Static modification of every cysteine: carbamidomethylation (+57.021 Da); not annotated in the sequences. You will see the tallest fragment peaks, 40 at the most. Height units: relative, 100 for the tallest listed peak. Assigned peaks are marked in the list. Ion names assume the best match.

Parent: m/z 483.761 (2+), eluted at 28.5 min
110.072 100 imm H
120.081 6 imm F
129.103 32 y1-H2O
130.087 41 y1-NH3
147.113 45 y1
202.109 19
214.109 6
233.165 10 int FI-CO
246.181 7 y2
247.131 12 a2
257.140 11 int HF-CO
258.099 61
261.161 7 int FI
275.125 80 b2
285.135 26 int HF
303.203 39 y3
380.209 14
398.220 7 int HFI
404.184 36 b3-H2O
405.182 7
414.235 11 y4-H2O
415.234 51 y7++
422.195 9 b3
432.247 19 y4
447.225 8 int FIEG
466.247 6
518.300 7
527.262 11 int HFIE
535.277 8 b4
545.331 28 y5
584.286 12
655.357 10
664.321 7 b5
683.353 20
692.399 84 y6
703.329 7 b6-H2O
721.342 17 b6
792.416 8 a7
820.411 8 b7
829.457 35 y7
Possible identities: {"HHFIEGVK": 0.99}
Mods: none
Chemical formula: C45H67N13O11
Theoretical neutral mass: 965.5083 Da
Source protein: Interferon-induced protein with tetratricopeptide repeats 2 (IFIT2, P09913)
Residues: 393-400
Precursor neutral mass: 965.507 Da

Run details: Sample origin: Homo sapiens. Precursor fragmentation: HCD.